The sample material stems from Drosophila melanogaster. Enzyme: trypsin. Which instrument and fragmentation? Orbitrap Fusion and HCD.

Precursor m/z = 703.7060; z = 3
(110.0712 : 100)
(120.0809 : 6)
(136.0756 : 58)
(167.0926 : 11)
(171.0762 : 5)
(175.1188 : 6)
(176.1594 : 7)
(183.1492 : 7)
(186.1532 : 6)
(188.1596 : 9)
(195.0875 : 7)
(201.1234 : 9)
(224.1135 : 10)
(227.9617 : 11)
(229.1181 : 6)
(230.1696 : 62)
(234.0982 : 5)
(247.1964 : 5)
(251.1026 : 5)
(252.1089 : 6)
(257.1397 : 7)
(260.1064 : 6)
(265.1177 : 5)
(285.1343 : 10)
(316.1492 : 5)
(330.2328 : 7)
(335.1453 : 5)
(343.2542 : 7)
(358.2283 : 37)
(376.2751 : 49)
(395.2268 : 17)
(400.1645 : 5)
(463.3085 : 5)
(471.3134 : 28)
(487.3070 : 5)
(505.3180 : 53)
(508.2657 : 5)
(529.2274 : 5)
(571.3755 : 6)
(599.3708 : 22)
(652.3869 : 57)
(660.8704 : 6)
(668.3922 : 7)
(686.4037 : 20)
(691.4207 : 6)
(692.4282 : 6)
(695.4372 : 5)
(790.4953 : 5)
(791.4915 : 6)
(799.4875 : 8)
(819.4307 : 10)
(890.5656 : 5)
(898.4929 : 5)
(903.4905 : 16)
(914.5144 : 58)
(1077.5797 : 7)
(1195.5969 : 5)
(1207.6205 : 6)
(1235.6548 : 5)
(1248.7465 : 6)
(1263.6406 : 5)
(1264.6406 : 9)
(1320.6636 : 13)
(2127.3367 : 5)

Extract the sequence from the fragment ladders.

Precursor at m/z 703.7060 and 3+, hence neutral mass 2108.096 Da.

y ladder (C-terminus first), start = water + proton (19.018):
y1 376.2751: +357.2573 = K(+229.16)
y2 505.3180: +129.0429 = E
y3 652.3869: +147.0689 = F
y(n) 903.4905: +251.1036 = possibly H + N
y(n) 1195.5969: +292.1064 = possibly E + Y
Subtracting the last y ion from MH+: 913.51 = residues left unassigned

b ladder as read from the N-terminus, with a proton (1.007) as the base:
b1 358.2283: +357.2210 = Q with the terminal +229.16
b2 471.3134: +113.0851 = L/I
b3 599.3708: +128.0574 = Q
b4 686.4037: +87.0329 = S
b5 799.4875: +113.0838 = L/I
b6 914.5144: +115.0269 = D
b7 1077.5797: +163.0653 = Y
b(n) 1263.6406: +186.0609 = possibly W, or A + D, or E + G
b(n) 1320.6636: +57.0230 = G

Between the cleavages of b 1077.5797 and y 903.4905, by the precursor mass: 129.04 = E
Between the cleavages of b 1263.6406 and y 903.4905, by the precursor mass: 57.02 = G
Between the cleavages of b 1320.6636 and y 652.3869, by the precursor mass: 137.06 = H

(tmt)-QLQSLDYEGGHFEK(tmt), calculated mass 2108.094 Da, is the peptide that was matched. The mass differences alone cannot distinguish L from I.

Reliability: 0.99
Ions assigned: H immonium at 110.0712, whole tag at 230.1696, b6 at 914.5144, Y immonium at 136.0756, y3 at 652.3869, y2 at 505.3180, y1 at 376.2751, b1 at 358.2283, b2 at 471.3134, b3 at 599.3708, b4 at 686.4037, y4(2+) at 395.2268, y6 at 903.4905, b10 at 1320.6636, internal GH-28 at 167.0926, internal HF at 285.1343, internal SL at 201.1234, b5 at 799.4875, b4-18 at 668.3922, internal HF-28 at 257.1397, a1 at 330.2328, internal GH at 195.0875, b7 at 1077.5797, a3 at 571.3755, F immonium at 120.0809, internal GGH at 252.1089, internal LD at 229.1181, a9 at 1235.6548, b9 at 1263.6406, y8 at 1195.5969, internal SLD at 316.1492, y2-18 at 487.3070